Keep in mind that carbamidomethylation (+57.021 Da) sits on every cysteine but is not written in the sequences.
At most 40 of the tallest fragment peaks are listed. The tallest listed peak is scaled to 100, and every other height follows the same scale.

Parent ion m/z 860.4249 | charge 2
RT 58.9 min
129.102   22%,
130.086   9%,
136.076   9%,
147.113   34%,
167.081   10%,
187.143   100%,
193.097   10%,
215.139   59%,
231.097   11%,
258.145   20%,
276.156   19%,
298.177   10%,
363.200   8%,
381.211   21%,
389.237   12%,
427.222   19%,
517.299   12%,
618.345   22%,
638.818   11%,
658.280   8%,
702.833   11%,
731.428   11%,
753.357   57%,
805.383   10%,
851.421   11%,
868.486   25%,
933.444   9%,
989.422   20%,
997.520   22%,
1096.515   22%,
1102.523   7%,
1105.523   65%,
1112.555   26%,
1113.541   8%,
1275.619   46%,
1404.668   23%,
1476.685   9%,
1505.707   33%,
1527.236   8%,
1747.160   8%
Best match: TITEYDEHLTQLEK - toss-up / TLTEYDEHLTQLEK - toss-up
These differ only by I and L, which have the same mass.
Precursor neutral mass: 1718.835 Da
Ions assigned (top candidate): 147.113 y1 +K, 276.156 y2 +E, 389.237 y3 +L, 517.299 y4 +Q, 618.345 y5 +T, 731.428 y6 +L, 868.486 y7 +H, 997.520 y8 +E, 1112.555 y9 +D, 1275.619 y10 +Y, 1404.668 y11 +E, 702.833 y11(2+), 1505.707 y12 +T, 753.357 y12(2+), 215.139 b2 +TI, 989.422 b8, 129.102 y1-H2O, 130.086 y1-NH3, 258.145 y2-H2O, 298.177 b3-H2O, 427.222 b4-H2O, 187.143 a2, 851.421 precursor-H2O(2+), 231.097 internal TE, 136.076 imm(Y)

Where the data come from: Species: Homo sapiens. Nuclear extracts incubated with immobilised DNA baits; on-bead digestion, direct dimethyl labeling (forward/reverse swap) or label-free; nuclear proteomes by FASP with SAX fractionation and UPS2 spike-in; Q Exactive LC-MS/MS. The spectra were recorded with HCD fragmentation.